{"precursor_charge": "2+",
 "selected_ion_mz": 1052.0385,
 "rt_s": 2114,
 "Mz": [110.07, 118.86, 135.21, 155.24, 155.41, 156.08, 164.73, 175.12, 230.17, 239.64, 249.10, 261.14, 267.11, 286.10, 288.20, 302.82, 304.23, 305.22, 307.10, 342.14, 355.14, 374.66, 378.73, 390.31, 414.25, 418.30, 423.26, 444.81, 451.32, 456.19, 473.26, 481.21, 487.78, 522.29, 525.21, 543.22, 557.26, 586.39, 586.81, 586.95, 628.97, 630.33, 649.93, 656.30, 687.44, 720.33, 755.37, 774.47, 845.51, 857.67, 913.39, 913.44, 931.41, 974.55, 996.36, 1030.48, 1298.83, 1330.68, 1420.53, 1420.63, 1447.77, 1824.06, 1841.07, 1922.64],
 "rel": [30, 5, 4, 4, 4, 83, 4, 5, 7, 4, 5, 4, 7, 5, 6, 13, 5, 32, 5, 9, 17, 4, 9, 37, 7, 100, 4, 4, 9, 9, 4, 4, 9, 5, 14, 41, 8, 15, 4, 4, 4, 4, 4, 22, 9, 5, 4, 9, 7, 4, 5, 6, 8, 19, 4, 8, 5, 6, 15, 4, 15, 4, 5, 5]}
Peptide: (tmtpro)-LPATSAESESAVISNGEH (near certain)
Mods: a TMTpro tag on the N-terminus
Molecular formula: C82[13C]7H144N22[15N]2O34
Monoisotopic mass: 2102.0452 Da
Precursor mass error: +8.2 ppm
From protein: Hydroxymethylglutaryl-CoA synthase, cytoplasmic (Hmgcs1, Q8JZK9)
Location: 503-520
Species: Mus musculus
Neutral mass: 2102.062 Da
Order not shown by the fragments: P2-A3, S8-E9, S10-A11, G16-E17
Marked peaks: b1 = 418.30, y1 = 156.08, y5 = 543.22, a1 = 390.31, tag ion = 305.22, imm. H = 110.07, y6 = 656.30, b7 = 974.55, b3 = 586.39, b12 = 1447.77, y5-H2O = 525.21, b5 = 774.47, y4 = 456.19, y3 = 342.14, b4 = 687.44, PATSAE internal = 557.26, b6 = 845.51, y2-H2O = 267.11, y9 = 913.44, y7 = 755.37

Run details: Species: Mus musculus. Conditions of this sample: run type: fraction series; material: white adipose tissue; fraction: basic pH reverse phase fraction 19. Digest: trypsin. Spectra were recorded on Q Exactive HF using HCD fragmentation.